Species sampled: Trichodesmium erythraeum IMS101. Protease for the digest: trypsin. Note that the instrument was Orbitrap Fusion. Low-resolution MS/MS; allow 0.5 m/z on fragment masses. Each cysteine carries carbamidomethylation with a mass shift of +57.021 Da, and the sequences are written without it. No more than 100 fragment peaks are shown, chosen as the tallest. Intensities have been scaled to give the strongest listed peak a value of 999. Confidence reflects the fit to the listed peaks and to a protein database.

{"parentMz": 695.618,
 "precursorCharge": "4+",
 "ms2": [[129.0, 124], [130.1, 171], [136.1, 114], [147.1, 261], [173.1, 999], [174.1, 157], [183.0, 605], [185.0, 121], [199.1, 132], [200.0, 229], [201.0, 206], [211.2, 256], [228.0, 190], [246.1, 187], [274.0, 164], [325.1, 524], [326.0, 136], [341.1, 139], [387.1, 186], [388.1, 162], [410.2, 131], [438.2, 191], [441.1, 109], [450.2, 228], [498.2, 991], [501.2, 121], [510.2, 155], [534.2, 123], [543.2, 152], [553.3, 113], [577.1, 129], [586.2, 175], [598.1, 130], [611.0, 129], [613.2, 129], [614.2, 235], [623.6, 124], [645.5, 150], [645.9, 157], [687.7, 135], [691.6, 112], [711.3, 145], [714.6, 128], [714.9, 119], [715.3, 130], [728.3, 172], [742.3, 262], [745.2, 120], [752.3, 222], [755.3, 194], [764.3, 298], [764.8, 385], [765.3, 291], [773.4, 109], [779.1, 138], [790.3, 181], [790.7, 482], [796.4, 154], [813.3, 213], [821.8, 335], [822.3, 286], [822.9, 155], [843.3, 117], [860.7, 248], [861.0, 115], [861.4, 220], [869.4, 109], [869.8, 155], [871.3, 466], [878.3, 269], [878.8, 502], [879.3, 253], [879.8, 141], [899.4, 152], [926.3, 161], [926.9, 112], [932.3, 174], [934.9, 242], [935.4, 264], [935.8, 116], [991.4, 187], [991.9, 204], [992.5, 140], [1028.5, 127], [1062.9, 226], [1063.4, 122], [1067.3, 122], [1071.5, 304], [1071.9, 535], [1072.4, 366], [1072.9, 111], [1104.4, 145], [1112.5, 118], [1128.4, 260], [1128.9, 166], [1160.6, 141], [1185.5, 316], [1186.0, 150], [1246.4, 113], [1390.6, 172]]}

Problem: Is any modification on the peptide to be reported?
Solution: No, none to report.

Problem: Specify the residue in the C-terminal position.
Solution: Lysine (K).

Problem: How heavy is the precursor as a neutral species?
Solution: Neutral mass = 4 × (m/z − 1.00728) = 2778.443 Da.

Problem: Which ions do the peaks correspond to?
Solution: 147.1 -> y1; 246.1 -> y2; 899.4 -> y8; 1028.5 -> y9; 1390.6 -> y13; 764.8 -> y14(2+); 821.8 -> y15(2+); 878.3 -> y16(2+); 934.9 -> y17(2+); 991.9 -> y18(2+); 1071.9 -> y19(2+); 1128.4 -> y20(2+); 1185.5 -> y21(2+); 790.7 -> y21(3+); 130.1 -> y1-NH3; 183.0 -> b2-H2O; 173.1 -> a2

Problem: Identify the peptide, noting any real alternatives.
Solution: TVPLNLCLILDHSGSMEGRPLETVK (prob. 99%)

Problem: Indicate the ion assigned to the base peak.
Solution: m/z 173.1 is due to a2, that is, the first 2 residues (TV), charge 1+, minus CO.

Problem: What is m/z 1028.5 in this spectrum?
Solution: Peak m/z 1028.5 -> y9: the last 9 residues (EGRPLETVK), charge 1+.

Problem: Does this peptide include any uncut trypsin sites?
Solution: Zero.